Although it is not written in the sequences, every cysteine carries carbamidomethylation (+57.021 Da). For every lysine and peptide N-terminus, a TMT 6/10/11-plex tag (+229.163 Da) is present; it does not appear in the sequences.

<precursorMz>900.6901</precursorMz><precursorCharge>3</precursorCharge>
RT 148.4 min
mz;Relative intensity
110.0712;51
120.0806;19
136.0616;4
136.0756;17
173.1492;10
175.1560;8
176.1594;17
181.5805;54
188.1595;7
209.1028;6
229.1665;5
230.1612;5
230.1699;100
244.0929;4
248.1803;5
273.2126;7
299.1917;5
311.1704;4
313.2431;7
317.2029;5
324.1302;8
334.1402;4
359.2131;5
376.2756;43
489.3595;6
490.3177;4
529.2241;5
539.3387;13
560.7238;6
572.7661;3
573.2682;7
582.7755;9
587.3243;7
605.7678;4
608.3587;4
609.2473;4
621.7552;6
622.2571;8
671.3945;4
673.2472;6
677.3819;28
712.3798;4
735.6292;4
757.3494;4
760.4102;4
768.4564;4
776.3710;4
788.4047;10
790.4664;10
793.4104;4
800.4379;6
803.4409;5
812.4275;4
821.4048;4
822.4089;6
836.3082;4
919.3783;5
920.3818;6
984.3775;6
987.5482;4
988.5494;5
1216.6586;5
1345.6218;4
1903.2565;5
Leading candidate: SM[Oxidation]EY[Phospho]FHADIS[Phospho]QIS[Phospho]S[Phospho]YK
Estimated probability: 60%
Other possibilities: S[Phospho]M[Oxidation]EYFHADIS[Phospho]QIS[Phospho]S[Phospho]YK, 10%
These differ only in where the modification sits.
Peak identities (first sequence): 230.1699 is intact tag; 110.0712 is imm. H; 376.2756 is y(1); 120.0806 is imm. F; 136.0756 is imm. Y; 539.3387 is y(2); 324.1302 is int HAD; 560.7238 is b(6)^2; 920.3818 is b(5)-64+i; 919.3783 is b(5)-64; 317.2029 is b(1); 836.3082 is b(4); 608.3587 is y(3)-98

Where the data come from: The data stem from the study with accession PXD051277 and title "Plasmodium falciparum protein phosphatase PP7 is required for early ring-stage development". Organism of origin: Plasmodium falciparum 3D7. Experimental condition: strain: 3D7 DiCre PP7-HA:loxP; material: schizonts (saponin-lysed parasite pellet); medium: RPMI 1640 with Albumax II in human erythrocytes; extract: SMOAC phosphopeptide enrichment, basic reversed-phase fractionation; tmt channels: vehicle (DMSO) vs rapamycin-induced PP7 disruption, 5 each; fraction: fraction 4. The enzyme used for digestion was trypsin. The peptide ions were fragmented by HCD; the mass spectrometer was Orbitrap Eclipse.